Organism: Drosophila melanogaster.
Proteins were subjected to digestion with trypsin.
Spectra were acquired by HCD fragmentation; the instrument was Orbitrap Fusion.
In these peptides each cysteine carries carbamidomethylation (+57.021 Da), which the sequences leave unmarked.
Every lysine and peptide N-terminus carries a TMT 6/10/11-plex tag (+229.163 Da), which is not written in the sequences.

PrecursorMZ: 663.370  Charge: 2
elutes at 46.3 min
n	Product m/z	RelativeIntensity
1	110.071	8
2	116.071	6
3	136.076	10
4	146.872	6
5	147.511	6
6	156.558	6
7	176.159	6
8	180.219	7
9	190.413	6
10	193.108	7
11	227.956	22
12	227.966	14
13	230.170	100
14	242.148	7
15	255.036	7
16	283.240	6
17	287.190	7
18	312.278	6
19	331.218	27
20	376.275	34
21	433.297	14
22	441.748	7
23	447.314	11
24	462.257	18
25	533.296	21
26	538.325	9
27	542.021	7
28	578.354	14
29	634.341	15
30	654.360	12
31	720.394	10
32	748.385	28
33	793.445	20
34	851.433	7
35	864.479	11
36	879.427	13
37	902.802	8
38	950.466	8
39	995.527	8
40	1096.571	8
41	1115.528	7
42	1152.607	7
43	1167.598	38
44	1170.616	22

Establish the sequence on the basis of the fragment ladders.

A neutral mass of 1324.725 Da follows from the precursor at m/z 663.370 with charge 2+.

y ions in order from the C-terminus, measured from water plus a proton (19.018):
y1 376.275: +357.257 = K(+229.16)
y2 447.314: +71.039 = A
y3 578.354: +131.040 = M
y5 793.445: +215.091 = tentatively N + T, or Q + S, order unknown
y6 864.479: +71.034 = A
y7 995.527: +131.048 = M
Gap from the last y ion to MH+: 330.21 = T with the terminal +229.16

b ladder as read from the N-terminus, with a proton (1.007) as the base:
b1 331.218: +330.211 = T with the terminal +229.16
b2 462.257: +131.039 = M
b3 533.296: +71.039 = A
b4 634.341: +101.045 = T
b5 748.385: +114.044 = N
b6 879.427: +131.042 = M
b7 950.466: +71.039 = A
The gap from the last b ion to the whole peptide (MH+, less water) is 357.26, which corresponds to K(+229.16)

The matching sequence is TMATNMAK, which has a calculated mass of 1324.725 Da.

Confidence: 0.99
Matched peaks:
intact tag: 230.170
b1: 331.218
y1: 376.275
y2: 447.314
b2: 462.257
b3: 533.296
y3: 578.354
b4: 634.341
precursor-18(2+): 654.360
a5: 720.394
b5: 748.385
y5: 793.445
a6: 851.433
y6: 864.479
b6: 879.427
b7: 950.466
y7: 995.527